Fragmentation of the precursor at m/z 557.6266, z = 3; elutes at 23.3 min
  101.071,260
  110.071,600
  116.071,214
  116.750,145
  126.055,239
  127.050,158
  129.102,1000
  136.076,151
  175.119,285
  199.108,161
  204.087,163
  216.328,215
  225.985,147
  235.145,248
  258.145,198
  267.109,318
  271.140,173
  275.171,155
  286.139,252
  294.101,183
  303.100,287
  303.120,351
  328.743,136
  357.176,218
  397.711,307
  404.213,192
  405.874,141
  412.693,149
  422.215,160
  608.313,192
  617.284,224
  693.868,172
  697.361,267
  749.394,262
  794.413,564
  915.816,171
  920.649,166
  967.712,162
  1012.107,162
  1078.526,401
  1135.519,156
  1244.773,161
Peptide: GDIAVHGVQPGVHEAGK 0.99
Mods: none
Calculated monoisotopic mass: 1669.8536 Da
Precursor error: +2.6 ppm
Intensity explained: 47%
Backbone bonds with an ion: 9 of 16
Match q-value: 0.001
From protein: Suprabasin (SBSN, Q6UWP8)
Protein positions: 437-453
Taxon: Homo sapiens
Neutral mass: 1669.858 Da
Stretches of unproven order: G1-I3, H6-V8, G11-V12, A15-K17
Ions assigned:
  101.071,260 Q immonium
  110.071,600 H immonium
  116.071,214 ?
  116.750,145 ?
  126.055,239 ?
  127.050,158 ?
  129.102,1000 y1-H2O
  136.076,151 ?
  175.119,285 ?
  199.108,161 ?
  204.087,163 ?
  216.328,215 ?
  225.985,147 ?
  235.145,248 ?
  258.145,198 a3
  267.109,318 ?
  271.140,173 y5^2
  275.171,155 y3
  286.139,252 b3
  294.101,183 ?
  303.100,287 ?
  303.120,351 ?
  328.743,136 ?
  357.176,218 b4
  397.711,307 y8^2
  404.213,192 y4
  405.874,141 ?
  412.693,149 ?
  422.215,160 internal HGVQ
  608.313,192 y12^2
  617.284,224 ?
  693.868,172 ?
  697.361,267 y7
  749.394,262 b8
  794.413,564 y8
  915.816,171 ?
  920.649,166 ?
  967.712,162 ?
  1012.107,162 ?
  1078.526,401 ?
  1135.519,156 ?
  1244.773,161 ?

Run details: Species of origin: Homo sapiens. Recorded for this sample: material: buccal epithelial cells; clinical group: schizophrenia. Protein cleavage by trypsin. Instrument used: Q Exactive HF-X. Fragmentation used: HCD.